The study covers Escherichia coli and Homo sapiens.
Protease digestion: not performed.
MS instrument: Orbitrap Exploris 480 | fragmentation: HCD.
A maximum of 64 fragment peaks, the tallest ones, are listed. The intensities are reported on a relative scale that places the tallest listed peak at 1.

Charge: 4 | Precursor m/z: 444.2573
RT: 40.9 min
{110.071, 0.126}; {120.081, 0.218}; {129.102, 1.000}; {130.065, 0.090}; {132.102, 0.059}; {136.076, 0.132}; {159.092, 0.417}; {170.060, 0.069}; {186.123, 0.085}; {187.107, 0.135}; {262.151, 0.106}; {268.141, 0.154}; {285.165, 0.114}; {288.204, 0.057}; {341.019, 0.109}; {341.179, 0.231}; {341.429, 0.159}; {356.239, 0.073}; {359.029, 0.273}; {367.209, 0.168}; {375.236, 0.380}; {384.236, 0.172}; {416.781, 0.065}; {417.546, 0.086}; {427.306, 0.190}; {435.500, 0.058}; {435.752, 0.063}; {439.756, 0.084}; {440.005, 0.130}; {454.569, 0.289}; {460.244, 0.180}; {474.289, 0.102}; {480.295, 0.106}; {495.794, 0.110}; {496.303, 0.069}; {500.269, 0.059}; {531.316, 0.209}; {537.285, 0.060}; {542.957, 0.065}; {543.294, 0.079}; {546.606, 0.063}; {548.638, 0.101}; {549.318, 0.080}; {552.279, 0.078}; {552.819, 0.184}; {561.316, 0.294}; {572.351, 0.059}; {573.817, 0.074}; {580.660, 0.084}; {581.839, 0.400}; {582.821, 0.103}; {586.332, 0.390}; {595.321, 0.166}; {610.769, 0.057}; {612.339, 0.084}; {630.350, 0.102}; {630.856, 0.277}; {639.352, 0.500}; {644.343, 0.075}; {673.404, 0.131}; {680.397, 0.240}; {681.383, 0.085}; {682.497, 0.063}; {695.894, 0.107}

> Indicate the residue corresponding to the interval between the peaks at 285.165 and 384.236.
Spacing 99.071 -> valine (V), residue mass 99.068.

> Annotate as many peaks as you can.
132.102 → y1 +I
416.781 → y6++
474.289 → y7++ +D
531.316 → y8++ +N
581.839 → y9++ +T
639.352 → y10++ +D
695.894 → y11++ +L
549.318 → y13+++ +RV
285.165 → b2 +QR
384.236 → b3 +V
612.339 → b5 +LD
630.350 → y10-H2O++
268.141 → b2-NH3
367.209 → b3-NH3
480.295 → b4-NH3
595.321 → b5-NH3
356.239 → a3
439.756 → prec-H2O++++
440.005 → prec-NH3++++
120.081 → immonium F

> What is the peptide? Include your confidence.
1. QRVLDTNDRFLRKI [0.99]

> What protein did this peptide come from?
C-1-tetrahydrofolate synthase, cytoplasmic (MTHFD1, P11586, Homo sapiens), residues 531 to 544 (other genes whose proteins hold it: 1).

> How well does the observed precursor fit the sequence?
Calc. m/z 444.2575, error -0.5 ppm.

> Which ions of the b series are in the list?
b2, b3 and b5.

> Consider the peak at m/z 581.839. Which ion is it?
The peak at m/z 581.839 is y9++: the last 9 residues (TNDRFLRKI), charge 2+.